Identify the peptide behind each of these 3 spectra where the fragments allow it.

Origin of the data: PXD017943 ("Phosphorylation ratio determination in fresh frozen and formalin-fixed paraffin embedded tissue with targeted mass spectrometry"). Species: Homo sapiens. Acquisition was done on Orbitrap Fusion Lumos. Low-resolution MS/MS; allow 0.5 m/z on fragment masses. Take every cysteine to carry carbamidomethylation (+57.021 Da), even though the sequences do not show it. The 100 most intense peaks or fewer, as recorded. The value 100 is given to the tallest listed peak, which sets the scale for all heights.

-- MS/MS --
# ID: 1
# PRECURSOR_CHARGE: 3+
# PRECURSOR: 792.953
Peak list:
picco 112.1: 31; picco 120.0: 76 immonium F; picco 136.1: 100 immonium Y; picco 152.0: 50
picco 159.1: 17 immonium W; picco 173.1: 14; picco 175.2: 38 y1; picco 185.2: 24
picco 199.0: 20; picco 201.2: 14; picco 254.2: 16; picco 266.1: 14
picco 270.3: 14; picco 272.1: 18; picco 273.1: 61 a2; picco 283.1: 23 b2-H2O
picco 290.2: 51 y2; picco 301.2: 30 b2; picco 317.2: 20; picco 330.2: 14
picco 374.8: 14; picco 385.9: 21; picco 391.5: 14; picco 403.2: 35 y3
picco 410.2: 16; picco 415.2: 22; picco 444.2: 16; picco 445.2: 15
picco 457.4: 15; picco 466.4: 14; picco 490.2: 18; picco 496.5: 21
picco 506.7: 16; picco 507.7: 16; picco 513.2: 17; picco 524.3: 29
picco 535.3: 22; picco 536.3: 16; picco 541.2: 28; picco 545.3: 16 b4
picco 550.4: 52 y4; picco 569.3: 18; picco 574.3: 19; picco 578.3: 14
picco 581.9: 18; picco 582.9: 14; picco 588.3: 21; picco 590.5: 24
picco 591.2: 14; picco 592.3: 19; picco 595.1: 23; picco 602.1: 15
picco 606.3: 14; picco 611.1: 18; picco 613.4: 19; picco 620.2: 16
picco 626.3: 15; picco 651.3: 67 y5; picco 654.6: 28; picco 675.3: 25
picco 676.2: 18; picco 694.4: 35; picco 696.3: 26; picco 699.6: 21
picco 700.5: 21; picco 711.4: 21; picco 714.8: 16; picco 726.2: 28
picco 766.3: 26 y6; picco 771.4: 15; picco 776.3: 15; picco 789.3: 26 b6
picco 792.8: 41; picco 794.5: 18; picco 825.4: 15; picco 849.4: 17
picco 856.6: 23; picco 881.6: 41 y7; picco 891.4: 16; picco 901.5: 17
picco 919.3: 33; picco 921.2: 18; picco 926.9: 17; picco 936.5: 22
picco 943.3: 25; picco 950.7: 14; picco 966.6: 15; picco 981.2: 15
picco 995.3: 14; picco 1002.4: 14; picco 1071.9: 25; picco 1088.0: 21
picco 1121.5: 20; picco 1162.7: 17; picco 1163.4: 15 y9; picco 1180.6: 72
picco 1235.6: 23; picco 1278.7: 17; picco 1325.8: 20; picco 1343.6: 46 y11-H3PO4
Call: NWEDEDFYDS(+79.97)DDDTFLDR
Certainty: 99%
Other possibilities: nothing close
Molecular formula: C99H130N23O44P | Cleavages seen: 11 of 17 | Neutral mass: 2375.837 Da

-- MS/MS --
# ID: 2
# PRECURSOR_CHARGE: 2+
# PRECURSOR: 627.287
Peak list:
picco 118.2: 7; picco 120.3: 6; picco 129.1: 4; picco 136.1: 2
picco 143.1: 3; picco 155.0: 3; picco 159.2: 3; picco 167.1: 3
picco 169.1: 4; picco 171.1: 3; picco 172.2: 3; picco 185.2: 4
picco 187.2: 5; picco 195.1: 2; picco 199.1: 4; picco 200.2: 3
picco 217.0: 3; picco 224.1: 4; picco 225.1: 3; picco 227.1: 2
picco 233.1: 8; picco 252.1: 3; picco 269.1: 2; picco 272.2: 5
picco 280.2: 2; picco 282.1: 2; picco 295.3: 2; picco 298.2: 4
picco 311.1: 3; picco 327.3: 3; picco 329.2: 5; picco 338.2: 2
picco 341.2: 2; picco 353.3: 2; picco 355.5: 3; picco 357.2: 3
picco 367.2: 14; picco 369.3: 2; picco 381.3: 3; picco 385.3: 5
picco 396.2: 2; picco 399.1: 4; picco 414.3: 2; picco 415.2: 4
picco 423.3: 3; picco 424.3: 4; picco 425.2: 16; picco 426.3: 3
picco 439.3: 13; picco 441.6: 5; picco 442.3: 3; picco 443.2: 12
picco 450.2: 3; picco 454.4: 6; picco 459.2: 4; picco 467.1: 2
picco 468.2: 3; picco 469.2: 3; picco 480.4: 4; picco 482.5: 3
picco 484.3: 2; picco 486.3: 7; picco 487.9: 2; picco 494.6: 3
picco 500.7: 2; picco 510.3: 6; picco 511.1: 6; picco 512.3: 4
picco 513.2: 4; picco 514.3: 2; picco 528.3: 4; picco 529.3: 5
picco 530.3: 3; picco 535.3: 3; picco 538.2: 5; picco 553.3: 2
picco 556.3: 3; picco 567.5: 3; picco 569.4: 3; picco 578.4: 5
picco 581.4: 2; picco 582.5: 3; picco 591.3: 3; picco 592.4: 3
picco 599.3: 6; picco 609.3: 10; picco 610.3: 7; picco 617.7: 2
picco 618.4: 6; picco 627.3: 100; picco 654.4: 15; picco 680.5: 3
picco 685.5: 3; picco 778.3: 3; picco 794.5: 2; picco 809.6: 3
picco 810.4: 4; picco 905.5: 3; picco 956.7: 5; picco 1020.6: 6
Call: no peptide assigned
Neutral mass: 1252.559 Da

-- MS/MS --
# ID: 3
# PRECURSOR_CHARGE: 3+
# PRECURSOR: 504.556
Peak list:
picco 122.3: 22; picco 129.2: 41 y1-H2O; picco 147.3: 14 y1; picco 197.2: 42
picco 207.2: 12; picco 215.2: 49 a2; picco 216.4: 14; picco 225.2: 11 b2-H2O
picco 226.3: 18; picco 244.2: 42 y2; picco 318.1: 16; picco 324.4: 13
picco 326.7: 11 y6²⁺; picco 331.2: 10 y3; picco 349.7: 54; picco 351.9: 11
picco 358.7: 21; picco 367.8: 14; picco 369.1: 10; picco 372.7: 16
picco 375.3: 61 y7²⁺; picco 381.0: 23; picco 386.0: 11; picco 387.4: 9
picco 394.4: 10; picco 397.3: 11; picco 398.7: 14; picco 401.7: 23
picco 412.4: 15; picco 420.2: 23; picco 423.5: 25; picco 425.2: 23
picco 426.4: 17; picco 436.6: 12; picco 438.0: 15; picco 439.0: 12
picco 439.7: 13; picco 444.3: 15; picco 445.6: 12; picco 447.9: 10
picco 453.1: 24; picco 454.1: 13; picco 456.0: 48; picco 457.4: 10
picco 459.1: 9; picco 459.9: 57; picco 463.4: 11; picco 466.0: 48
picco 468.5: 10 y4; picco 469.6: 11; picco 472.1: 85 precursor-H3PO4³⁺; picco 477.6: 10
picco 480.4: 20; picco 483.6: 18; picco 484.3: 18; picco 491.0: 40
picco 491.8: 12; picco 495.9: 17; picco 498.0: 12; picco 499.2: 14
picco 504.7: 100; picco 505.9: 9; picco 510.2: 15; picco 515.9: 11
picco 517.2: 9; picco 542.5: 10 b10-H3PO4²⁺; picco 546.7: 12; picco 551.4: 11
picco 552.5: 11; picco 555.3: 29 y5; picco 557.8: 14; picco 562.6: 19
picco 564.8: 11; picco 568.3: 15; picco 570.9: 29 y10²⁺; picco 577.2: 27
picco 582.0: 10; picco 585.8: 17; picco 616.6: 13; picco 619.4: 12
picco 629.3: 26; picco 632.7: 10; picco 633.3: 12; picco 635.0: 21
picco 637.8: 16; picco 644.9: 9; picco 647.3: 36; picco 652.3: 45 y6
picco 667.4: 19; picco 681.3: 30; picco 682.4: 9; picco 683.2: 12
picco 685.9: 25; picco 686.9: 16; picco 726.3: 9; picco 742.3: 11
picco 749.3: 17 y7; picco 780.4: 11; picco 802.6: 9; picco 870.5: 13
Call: EIEHSS(+79.97)PPSHSPK
Certainty: 80%
Other possibilities: EIEHS(+79.97)SPPSHSPK (20%)
Neutral mass: 1510.646 Da